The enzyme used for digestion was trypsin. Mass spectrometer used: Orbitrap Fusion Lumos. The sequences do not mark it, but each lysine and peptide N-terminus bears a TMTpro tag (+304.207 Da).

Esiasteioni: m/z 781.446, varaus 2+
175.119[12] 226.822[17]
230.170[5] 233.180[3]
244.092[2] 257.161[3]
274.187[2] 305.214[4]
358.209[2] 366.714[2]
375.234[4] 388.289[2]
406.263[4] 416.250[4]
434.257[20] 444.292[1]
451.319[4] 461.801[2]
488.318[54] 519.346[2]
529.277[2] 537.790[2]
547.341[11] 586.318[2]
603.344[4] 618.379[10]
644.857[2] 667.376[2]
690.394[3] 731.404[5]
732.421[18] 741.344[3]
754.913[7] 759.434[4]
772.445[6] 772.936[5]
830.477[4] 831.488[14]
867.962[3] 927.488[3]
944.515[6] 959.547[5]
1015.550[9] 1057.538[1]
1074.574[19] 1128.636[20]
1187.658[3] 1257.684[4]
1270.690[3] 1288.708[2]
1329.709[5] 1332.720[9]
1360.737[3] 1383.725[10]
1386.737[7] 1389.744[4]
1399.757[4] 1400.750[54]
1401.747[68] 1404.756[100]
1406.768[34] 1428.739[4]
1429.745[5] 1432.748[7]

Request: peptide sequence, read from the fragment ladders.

The precursor at m/z 781.446 with charge 2+ has a neutral mass of 1560.877 Da.

y series, C-terminal end first, starting from the mass of water plus a proton (19.018):
y1 175.119: +156.101 = R
y2 274.187: +99.068 = V
y3 375.234: +101.047 = T
y4 488.318: +113.084 = L/I
y5 603.344: +115.026 = D
y6 731.404: +128.060 = Q
y7 830.477: +99.073 = V
y8 944.515: +114.038 = N
y9 1015.550: +71.035 = A
y10 1128.636: +113.086 = L/I
Beyond the last y ion, up to the whole peptide (MH+): 433.25 = E with the terminal +304.21

b ladder, starting at 1.007 for a proton, read from the N-terminus:
b1 434.257: +433.250 = E with the terminal +304.21
b2 547.341: +113.084 = L/I
b3 618.379: +71.038 = A
b4 732.421: +114.042 = N
b5 831.488: +99.067 = V
b6 959.547: +128.059 = Q
b7 1074.574: +115.027 = D
b8 1187.658: +113.084 = L/I
b9 1288.708: +101.050 = T
Beyond the last b ion, up to the whole peptide (MH+, less water): 255.17 = possibly R + V (order not shown)

The peptide assignment is ELANVQDLTVR, for which the calculated mass is 1560.880 Da. The ladders do not distinguish L from I.

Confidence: 0.99
Ion assignments: [(488.318, "y4"), (1128.636, "y10"), (434.257, "b1"), (1074.574, "b7"), (732.421, "b4"), (831.488, "b5"), (175.119, "y1"), (547.341, "b2"), (618.379, "b3"), (1015.550, "y9"), (944.515, "y8"), (772.445, "parent-H2O++"), (772.936, "parent-NH3++"), (731.404, "y6"), (959.547, "b6"), (406.263, "a1"), (305.214, "whole tag"), (830.477, "y7"), (603.344, "y5"), (375.234, "y3"), (1187.658, "b8"), (927.488, "y8-NH3"), (257.161, "y2-NH3"), (1270.690, "b9-H2O"), (1288.708, "b9"), (274.187, "y2"), (358.209, "y3-NH3"), (519.346, "a2"), (586.318, "y5-NH3"), (1057.538, "b7-NH3")]